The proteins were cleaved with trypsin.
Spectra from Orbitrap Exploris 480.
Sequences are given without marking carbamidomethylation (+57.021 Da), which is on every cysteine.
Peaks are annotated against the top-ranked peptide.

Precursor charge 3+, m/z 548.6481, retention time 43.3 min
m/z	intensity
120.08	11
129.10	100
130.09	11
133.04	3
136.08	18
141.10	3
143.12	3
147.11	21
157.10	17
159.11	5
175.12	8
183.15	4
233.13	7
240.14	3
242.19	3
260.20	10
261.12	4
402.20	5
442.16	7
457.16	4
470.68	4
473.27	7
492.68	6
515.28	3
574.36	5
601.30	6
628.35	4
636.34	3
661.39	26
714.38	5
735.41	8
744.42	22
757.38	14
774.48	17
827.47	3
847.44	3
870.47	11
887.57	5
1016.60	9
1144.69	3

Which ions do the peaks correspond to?
y1+ 147.11
y2+ 260.20
y5+ 574.36
y6+ 661.39
y7+ 774.48
y9+ 1016.60
y10+ 1144.69
y14++ 744.42
b2+ 157.10
b8+ 757.38
b9+ 870.47
y1-NH3+ 130.09
y2-H2O+ 242.19
y14-H2O++ 735.41
a2+ 129.10
int. ISSN 402.20

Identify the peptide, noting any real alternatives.
  GVGGTQKEIISSNILK (99%)

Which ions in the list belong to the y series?
y1, y2, y5, y6, y7, y9, y10 and y14.

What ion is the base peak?
For m/z 129.10, the assignment is a2+: the first 2 residues (GV), charge 1+, minus CO.

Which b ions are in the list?
b2, b8 and b9.

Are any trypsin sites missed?
missed=1; after K7.